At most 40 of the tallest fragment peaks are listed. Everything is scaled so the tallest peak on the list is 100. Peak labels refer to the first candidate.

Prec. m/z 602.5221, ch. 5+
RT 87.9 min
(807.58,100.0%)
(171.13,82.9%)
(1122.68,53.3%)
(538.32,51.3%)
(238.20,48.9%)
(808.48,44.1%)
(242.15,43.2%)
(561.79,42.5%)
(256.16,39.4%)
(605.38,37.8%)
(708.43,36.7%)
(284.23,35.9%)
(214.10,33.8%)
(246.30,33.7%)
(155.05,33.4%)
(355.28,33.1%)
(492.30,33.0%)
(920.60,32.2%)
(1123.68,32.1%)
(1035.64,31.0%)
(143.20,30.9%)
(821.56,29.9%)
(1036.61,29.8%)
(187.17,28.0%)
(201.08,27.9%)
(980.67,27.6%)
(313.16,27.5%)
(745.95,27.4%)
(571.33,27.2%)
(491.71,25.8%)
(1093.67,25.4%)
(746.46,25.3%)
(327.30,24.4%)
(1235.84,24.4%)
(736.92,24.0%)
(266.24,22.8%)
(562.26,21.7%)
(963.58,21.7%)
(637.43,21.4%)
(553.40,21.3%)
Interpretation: no reliable match
Neutral mass: 3007.574 Da

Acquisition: The proteins had been digested by trypsin. The technique used to fragment the peptides was HCD. The fragment scans are low resolution (about ±0.5 m/z).